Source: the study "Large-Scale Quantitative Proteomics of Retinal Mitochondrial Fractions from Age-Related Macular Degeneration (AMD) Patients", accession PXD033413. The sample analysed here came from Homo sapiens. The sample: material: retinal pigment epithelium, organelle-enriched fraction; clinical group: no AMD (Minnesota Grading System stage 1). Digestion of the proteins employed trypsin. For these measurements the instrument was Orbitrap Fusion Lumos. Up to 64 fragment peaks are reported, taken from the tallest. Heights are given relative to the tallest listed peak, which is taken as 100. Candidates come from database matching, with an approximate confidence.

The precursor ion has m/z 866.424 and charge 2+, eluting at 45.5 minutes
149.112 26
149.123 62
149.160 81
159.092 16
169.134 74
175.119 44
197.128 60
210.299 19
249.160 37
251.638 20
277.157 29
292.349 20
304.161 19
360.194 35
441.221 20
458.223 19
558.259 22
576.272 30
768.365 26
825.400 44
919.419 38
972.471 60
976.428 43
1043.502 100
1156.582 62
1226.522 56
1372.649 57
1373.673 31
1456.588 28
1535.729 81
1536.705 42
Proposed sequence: PVYSELAFQQQHER
Match probability: 99%
Chemical formula: C77H114N22O24
Calculated monoisotopic mass: 1730.8376 Da
Cleavages seen: 9 of 13
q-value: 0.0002
Protein match: Pendrin (SLC26A4, O43511)
Taxon: Homo sapiens
Precursor neutral mass: 1730.833 Da
Residues the ladder does not order: P1-V2, S4-E5
Explained peaks:
ion	m/z
a2	169.134
y1	175.119
b2	197.128
y2	304.161
b3	360.194
y3	441.221
b5-H2O	558.259
b5	576.272
y12^2	768.365
y6	825.400
y7	972.471
y8	1043.502
y9	1156.582
y11	1372.649
y12	1535.729